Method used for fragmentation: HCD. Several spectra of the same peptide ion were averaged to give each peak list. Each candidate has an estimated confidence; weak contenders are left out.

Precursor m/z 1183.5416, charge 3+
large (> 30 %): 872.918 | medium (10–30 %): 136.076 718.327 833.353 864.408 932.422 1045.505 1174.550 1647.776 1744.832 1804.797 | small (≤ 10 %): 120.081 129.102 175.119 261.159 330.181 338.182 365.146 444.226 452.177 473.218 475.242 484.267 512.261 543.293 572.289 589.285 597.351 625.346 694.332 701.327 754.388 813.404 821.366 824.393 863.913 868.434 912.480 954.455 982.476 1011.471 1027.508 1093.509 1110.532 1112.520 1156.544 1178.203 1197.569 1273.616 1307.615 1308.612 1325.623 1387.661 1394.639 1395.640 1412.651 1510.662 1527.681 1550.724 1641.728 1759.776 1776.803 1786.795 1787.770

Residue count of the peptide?
Length: 30 residues.

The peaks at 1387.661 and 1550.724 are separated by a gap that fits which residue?
The gap comes to 163.063. The residue that fits is tyrosine (Y), residue mass 163.063.

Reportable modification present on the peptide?
Yes. Mods: deamidation on N13.

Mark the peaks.
imm. F at 120.081 | imm. Y at 136.076 | y1 at 175.119 | b2 at 261.159 | y2 at 338.182 | y3 at 475.242 | a4 at 484.267 | b4 at 512.261 | y4 at 589.285 | a5 at 597.351 | b5 at 625.346 | y11(2+) at 694.332 | y5 at 718.327 | b6 at 754.388 | b15(2+) at 821.366 | y13(2+) at 824.393 | y6 at 833.353 | y14-H2O(2+) at 863.913 | y14-NH3(2+) at 864.408 | b7 at 868.434 | y14(2+) at 872.918 | y7 at 932.422 | y15(2+) at 954.455 | b8 at 982.476 | y17(2+) at 1011.471 | y8 at 1045.505 | b9-NH3 at 1093.509 | b9 at 1110.532 | y9-H2O at 1156.544 | y9 at 1174.550 | b10 at 1197.569 | y10 at 1273.616 | b11-H2O at 1307.615 | b11-H2O isotope at 1308.612 | b11 at 1325.623 | y11 at 1387.661 | b12-H2O at 1394.639 | b12-NH3 at 1395.640 | b12 at 1412.651 | b13-NH3 at 1510.662 | b13 at 1527.681 | y12 at 1550.724 | b15 at 1641.728 | y13 at 1647.776 | y14 at 1744.832 | a16 at 1776.803 | b16-NH3 at 1787.770 | b16 at 1804.797

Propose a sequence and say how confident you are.
1. LFNHLENNQSQSN[Deamidated]GGYPPYNVELVDENHYR, 0.99

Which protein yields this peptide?
Small heat shock protein IbpA (ibpA, P0C054), residues 19 to 48.

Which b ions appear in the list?
b2, b4, b5, b6, b7, b8, b9, b10, b11, b12, b13, b15 and b16.

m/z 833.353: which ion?
Ion y6 is the peak at m/z 833.353: the last 6 residues (DENHYR), charge 1+.

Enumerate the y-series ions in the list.
y1, y2, y3, y4, y5, y6, y7, y8, y9, y10, y11, y12, y13, y14, y15 and y17.